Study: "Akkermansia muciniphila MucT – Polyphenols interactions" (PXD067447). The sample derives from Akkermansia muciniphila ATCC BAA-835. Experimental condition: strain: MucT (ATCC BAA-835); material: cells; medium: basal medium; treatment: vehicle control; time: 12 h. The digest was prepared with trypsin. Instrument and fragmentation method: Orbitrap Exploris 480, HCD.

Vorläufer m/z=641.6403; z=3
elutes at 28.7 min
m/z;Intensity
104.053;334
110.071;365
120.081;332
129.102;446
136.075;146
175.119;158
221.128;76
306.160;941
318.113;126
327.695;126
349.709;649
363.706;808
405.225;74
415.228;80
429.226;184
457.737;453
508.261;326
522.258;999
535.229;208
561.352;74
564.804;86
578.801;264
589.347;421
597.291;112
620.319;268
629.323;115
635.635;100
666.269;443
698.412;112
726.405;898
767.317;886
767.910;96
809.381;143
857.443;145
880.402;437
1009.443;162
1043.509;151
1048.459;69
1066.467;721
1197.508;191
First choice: TFRIAHMGELTMNDMR, probability 99%
Calculated monoisotopic mass: 1921.8961 Da | Error: +1.5 ppm | Backbone bonds with an ion: 11 of 15 | Source protein: Alanine--glyoxylate transaminase (Amuc_0703, B2UQ05) | Position in protein: 329-344 | Neutral mass: 1921.899 Da | Order not shown by the fragments: T1-R3, I4-A5, N13-D14
Explained peaks:
m/z 175.119: y1
m/z 306.160: y2
m/z 535.229: y4
m/z 666.269: y5
m/z 767.317: y6
m/z 880.402: y7
m/z 1009.443: y8
m/z 1066.467: y9
m/z 1197.508: y10
m/z 405.225: b3
m/z 589.347: b5
m/z 726.405: b6
m/z 363.706: b6^2+
m/z 857.443: b7
m/z 429.226: b7^2+
m/z 457.737: b8^2+
m/z 1043.509: b9
m/z 522.258: b9^2+
m/z 578.801: b10^2+
m/z 629.323: b11^2+
m/z 809.381: b14^2+
m/z 1048.459: y9-H2O
m/z 620.319: b11-H2O^2+
m/z 221.128: a2
m/z 561.352: a5
m/z 698.412: a6
m/z 635.635: p-H2O^3+
m/z 318.113: MGE internal
m/z 104.053: Imm-M
m/z 110.071: Imm-H
m/z 120.081: Imm-F